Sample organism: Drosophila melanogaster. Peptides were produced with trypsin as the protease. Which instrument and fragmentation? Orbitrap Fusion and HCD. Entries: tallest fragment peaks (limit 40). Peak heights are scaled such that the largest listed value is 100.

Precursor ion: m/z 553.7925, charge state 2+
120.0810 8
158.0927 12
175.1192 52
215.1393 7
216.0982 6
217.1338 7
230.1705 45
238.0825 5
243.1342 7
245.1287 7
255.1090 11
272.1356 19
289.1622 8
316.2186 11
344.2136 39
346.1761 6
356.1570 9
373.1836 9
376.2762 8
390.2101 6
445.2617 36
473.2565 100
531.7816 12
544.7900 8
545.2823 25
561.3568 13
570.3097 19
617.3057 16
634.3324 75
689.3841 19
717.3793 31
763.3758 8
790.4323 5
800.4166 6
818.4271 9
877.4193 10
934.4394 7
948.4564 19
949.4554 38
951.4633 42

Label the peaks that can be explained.
175.1192 y1 | 289.1622 y2 | 390.2101 y3 | 634.3324 y5 | 763.3758 y6 | 344.2136 b1 | 473.2565 b2 | 570.3097 b3 | 717.3793 b4 | 818.4271 b5 | 158.0927 y1-17 | 272.1356 y2-17 | 373.1836 y3-17 | 617.3057 y5-17 | 800.4166 b5-18 | 316.2186 a1 | 445.2617 a2 | 689.3841 a4 | 790.4323 a5 | 544.7900 parent-18^2 | 545.2823 parent-17^2 | 216.0982 int TN | 217.1338 int PF-28 | 245.1287 int PF | 346.1761 int PFT | 120.0810 F immonium | 230.1705 tag ion

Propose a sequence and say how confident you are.
(tmt)-NEPFTNR (0.99)

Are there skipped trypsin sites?
No site was missed.

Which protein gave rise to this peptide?
Laminin subunit alpha (LanA, Q00174), residues 1698 to 1704 (shared; other genes: 1).